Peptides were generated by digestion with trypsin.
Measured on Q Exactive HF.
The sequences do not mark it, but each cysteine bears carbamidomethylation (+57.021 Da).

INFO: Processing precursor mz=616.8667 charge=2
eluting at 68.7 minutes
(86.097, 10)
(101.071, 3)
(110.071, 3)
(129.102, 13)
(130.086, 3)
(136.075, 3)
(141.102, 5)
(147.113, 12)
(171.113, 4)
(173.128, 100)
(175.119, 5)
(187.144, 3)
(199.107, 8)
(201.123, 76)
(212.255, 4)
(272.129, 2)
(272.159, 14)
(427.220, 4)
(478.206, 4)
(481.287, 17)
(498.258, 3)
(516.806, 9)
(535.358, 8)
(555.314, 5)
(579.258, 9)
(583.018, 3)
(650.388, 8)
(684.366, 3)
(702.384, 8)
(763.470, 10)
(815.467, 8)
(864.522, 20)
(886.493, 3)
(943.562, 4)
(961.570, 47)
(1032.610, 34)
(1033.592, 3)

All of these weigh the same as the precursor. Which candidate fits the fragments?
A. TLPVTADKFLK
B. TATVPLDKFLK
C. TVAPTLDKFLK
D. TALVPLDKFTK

The answer is C.

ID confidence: 0.99
Assigned peaks: 147.113 y(1), 535.358 y(4), 650.388 y(5), 763.470 y(6), 864.522 y(7), 961.570 y(8), 481.287 y(8)²⁺, 1032.610 y(9), 516.806 y(9)²⁺, 201.123 b(2), 272.159 b(3), 129.102 y(1)-H2O, 130.086 y(1)-NH3, 943.562 y(8)-H2O, 173.128 a(2), 171.113 int(VA), 199.107 int(PT), 427.220 int(PTLD), 555.314 int(PTLDK), 702.384 int(PTLDKF), 86.097 L/I immonium